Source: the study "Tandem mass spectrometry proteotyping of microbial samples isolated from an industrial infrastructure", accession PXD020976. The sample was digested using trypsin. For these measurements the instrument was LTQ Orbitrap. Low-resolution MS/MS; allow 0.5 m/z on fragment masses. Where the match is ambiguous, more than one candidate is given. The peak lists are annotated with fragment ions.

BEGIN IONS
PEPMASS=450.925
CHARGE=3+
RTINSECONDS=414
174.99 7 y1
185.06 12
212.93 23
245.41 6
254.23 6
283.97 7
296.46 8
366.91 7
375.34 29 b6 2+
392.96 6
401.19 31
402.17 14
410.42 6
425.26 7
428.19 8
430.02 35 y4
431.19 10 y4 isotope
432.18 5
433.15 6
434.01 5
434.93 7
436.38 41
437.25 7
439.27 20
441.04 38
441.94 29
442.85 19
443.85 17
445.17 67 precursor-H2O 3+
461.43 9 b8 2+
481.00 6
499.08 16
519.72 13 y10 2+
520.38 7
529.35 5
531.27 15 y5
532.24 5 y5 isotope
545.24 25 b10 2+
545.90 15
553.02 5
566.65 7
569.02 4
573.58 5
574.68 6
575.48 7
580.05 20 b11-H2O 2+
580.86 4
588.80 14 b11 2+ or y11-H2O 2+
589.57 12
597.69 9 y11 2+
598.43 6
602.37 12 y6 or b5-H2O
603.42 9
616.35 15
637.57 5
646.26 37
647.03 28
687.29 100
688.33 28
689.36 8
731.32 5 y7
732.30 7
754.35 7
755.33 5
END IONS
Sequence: RRPPLEATPASR (0.99)
Formula: C57H99N21O17
Theoretical neutral mass: 1349.7528 Da
Explained intensity: 29%
Measured neutral mass: 1349.753 Da
Residues whose order the peaks leave open: P3-L5, P9-A10